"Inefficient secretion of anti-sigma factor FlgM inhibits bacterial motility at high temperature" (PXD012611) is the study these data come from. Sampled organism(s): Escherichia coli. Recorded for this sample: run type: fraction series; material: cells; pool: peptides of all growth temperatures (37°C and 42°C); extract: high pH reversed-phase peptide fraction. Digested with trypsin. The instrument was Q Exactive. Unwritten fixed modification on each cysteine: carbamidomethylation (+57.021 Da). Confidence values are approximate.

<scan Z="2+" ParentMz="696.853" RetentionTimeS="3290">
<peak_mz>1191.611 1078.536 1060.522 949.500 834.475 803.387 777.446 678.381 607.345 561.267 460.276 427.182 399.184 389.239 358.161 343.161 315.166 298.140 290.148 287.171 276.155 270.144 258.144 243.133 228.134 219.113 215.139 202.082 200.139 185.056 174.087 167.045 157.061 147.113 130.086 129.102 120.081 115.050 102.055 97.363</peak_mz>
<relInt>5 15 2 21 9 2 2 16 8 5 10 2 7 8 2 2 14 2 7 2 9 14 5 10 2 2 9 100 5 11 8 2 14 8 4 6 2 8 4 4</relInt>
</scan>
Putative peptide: SNLEDGVAFAIEK
Chance of being right: 0.99
Close rivals: none close
PTMs: none | Chemical formula: C61H97N15O22 | Residues whose order the peaks leave open: S1-N2
Fragment ions: 102.055 imm E, 120.081 imm F, 129.102 y1-H2O, 130.086 y1-NH3, 147.113 y1, 174.087 a2, 185.056 b2-NH3, 200.139 int(NL-CO), 202.082 b2, 215.139 int(LE-CO), 219.113 int(AF), 228.134 int(NL), 243.133 int(LE), 258.144 y2-H2O, 276.155 y2, 287.171 a3, 290.148 int(AFA), 298.140 b3-NH3, 315.166 b3, 343.161 int(DGVA), 358.161 int(LED), 389.239 y3, 427.182 b4-NH3, 460.276 y4, 607.345 y5, 678.381 y6, 777.446 y7, 834.475 y8, 949.500 y9, 1060.522 y10-H2O, 1078.536 y10